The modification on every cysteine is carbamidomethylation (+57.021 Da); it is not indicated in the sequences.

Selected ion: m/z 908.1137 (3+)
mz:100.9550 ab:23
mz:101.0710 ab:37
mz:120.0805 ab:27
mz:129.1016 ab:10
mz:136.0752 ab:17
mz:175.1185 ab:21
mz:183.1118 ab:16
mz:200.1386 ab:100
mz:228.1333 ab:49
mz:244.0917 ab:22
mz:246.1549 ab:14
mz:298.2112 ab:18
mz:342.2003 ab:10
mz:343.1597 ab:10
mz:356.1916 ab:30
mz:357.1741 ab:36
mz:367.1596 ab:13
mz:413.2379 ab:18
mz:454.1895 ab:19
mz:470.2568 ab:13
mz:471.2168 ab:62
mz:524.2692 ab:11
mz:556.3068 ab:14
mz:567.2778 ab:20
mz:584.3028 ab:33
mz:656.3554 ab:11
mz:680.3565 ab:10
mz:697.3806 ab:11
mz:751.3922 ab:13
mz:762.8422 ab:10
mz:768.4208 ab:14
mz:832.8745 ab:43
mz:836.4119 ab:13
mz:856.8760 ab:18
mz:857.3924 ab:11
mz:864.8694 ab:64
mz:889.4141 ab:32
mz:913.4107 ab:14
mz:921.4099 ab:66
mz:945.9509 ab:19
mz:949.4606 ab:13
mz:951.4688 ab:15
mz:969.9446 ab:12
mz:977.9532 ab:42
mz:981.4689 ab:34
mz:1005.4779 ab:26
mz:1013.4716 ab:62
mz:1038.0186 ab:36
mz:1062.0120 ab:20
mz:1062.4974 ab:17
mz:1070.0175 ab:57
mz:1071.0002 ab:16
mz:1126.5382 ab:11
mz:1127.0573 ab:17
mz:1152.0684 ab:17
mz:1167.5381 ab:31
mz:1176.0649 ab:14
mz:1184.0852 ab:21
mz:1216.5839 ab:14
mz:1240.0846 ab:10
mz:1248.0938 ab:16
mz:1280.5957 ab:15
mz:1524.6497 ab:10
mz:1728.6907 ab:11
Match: NLQDIIAILGM(+15.99)DELSEDDKM(+15.99)TVAR - 99%
Mods: oxidation on M11 and oxidation on M20 | Precursor mass error: -0.3 ppm | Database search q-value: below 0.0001 | Protein match: ATP synthase subunit beta (AXG93_1502s1050, A0A176WFE7) | Protein positions: 464-487
Peaks accounted for:
imm(Q)	101.0710
y1	175.1185
a2	200.1386
b2	228.1333
int(QD)	244.0917
y2	246.1549
int(IIA)	298.2112
int(DII)	342.2003
b3	356.1916
int(LQD)	357.1741
int(DIIA)	413.2379
b4-NH3	454.1895
int(LQDI)	470.2568
b4	471.2168
a5	556.3068
b5-NH3	567.2778
b5	584.3028
b6-NH3	680.3565
b6	697.3806
b7-NH3	751.3922
y13^2+	762.8422
b7	768.4208
y15-CH4SO^2+	832.8745
y15^2+	864.8694
y16-CH4SO^2+	889.4141
y16^2+	921.4099
y17-CH4SO^2+	945.9509
y17^2+	977.9532
y18-CH4SO^2+	981.4689
y18^2+	1013.4716
y19-CH4SO^2+	1038.0186
y9-H2O	1062.4974
y19^2+	1070.0175
y10	1167.5381
y22^2+	1248.0938
y11	1280.5957

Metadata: Sample origin: Marchantia polymorpha. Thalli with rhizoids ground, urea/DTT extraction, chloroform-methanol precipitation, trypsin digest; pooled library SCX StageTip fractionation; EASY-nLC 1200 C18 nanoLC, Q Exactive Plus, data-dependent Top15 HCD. Sample details: run type: fraction series; material: thallus with rhizoids; pooled conditions: Tak-1, Tak-2, Mpfer-1, Mpmri-1; extract: strong cation exchange fractionation; fraction: SCX fraction 8. Digestion enzyme: trypsin. Instrument used: Q Exactive Plus. Fragmentation used: HCD.